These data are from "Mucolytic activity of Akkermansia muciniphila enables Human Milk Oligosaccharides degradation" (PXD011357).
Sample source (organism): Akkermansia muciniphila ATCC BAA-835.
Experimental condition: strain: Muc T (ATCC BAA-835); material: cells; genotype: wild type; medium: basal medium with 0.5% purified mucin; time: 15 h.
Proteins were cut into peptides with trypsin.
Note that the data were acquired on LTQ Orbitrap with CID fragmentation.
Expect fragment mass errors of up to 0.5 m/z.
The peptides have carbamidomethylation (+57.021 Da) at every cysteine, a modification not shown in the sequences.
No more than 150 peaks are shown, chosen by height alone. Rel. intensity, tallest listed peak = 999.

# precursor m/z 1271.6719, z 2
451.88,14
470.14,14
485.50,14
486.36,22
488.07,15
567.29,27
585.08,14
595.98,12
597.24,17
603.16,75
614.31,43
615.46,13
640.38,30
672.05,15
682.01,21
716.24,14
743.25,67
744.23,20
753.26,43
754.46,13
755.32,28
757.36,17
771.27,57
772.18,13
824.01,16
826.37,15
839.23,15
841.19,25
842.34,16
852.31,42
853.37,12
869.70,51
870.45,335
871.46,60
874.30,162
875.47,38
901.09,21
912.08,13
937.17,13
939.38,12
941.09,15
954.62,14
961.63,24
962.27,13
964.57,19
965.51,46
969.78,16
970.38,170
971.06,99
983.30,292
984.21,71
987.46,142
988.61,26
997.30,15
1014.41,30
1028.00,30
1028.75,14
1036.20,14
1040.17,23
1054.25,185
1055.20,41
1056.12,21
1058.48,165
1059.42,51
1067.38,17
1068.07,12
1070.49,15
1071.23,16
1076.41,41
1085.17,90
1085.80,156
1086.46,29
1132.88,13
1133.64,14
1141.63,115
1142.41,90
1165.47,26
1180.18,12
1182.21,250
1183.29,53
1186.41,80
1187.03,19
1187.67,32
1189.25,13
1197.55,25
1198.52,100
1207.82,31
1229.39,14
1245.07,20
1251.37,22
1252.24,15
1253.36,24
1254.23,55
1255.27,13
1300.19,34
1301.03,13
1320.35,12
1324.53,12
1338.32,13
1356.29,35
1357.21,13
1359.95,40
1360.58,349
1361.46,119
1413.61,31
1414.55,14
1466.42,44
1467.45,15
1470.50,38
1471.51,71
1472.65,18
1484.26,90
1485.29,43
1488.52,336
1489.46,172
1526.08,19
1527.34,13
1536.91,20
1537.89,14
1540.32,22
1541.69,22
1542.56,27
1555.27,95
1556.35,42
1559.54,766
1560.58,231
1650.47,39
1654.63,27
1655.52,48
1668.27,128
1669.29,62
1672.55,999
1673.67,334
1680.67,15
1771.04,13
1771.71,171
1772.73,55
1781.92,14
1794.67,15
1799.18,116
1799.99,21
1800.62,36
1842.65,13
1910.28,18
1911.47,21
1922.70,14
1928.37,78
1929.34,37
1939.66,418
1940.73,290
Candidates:
1) AGMLDDPAVLAQSSQALMEQLLLK 99%
Modifications: none
Theoretical neutral mass: 2541.3182 Da
Intensity explained: 75%
Bond coverage: 14 of 23
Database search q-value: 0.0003
Observed mass: 2541.329 Da
Order not fixed by the main ion series: A1-L4, P7-A8, Q20-K24
Peak assignments:
614.31  y5
743.25  y6
874.30  y7
987.46  y8
1058.48  y9
1186.41  y10
1360.58  y12
1488.52  y13
1559.54  y14
1672.55  y15
1771.71  y16
1939.66  y18
1028.00  y19(2+)
1085.80  y20(2+)
603.16  b6
870.45  b9
983.30  b10
1054.25  b11
1182.21  b12
1356.29  b14
1484.26  b15
1555.27  b16
1470.50  y13-H2O
1471.51  y13-NH3
1541.69  y14-H2O
1542.56  y14-NH3
1654.63  y15-H2O
1198.52  y22-H2O(2+)
682.01  b7-H2O
753.26  b8-H2O
852.31  b9-H2O
1251.37  b13-H2O
1466.42  b15-H2O
1650.47  b17-H2O
970.38  y18(2+) or y8-NH3
615.46  y5+i
744.23  y6+i
853.37  b9-H2O+i
871.46  b9+i
875.47  y7+i
984.21  b10+i
988.61  y8+i
1055.20  b11+i
1059.42  y9+i
1183.29  b12+i
1357.21  b14+i
1361.46  y12+i
1472.65  y13-NH3+i
1485.29  b15+i
1489.46  y13+i
1556.35  b16+i
1560.58  y14+i
1673.67  y15+i
1772.73  y16+i
1940.73  y18+i